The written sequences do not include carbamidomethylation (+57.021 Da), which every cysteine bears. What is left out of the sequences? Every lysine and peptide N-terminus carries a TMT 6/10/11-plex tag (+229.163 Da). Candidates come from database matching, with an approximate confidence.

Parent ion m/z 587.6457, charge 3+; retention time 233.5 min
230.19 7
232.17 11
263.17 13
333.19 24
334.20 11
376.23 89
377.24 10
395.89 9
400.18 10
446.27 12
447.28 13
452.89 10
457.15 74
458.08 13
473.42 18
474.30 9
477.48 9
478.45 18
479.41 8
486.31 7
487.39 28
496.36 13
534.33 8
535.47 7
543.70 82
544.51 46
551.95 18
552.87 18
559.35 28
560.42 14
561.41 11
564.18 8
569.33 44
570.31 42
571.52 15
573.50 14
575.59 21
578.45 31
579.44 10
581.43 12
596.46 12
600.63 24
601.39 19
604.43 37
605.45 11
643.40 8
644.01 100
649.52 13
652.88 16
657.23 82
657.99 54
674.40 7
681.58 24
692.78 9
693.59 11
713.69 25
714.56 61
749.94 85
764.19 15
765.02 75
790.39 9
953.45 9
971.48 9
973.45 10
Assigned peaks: y2 263.17, y3 400.18, y4 457.15, y4 13C 458.08, y10^2 486.31, b7-H2O^2 487.39, b7^2 496.36, b8-H2O^2 543.70, b8^2 552.87, b9^2 596.46, b3 604.43, b3 13C 605.45, b10-H2O^2 644.01, b10^2 652.88, y6 657.23, b11^2 681.58, y13^2 692.78, b12^2 749.94, b4 790.39, y10 971.48
Possible sequences:
1. FNIWGGSLSLGHPF (99%)
Modified residues: only the fixed ones
Molecular formula: C82[13C]4H122N19[15N]O20
Theoretical neutral mass: 1759.9249 Da
Mass error: -5.5 ppm
Share of listed intensity explained: 42%
Bond coverage: 9 of 13
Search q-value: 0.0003
Neutral mass: 1759.915 Da
Peptide ends: one end was not made by the enzyme
Order not fixed by the main ion series: N2-I3, G5-S7, P13-F14

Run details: The sample was taken from Rattus norvegicus. Recorded for this sample: strain: Han Wistar (RjHan:WI); time: 12 weeks on diet; diet: CDAA and CSAA animals mixed in one TMT plex. Protease: trypsin. MS2 spectra: CID, acquired on Orbitrap Fusion Lumos. The fragment scans are low resolution (about ±0.5 m/z).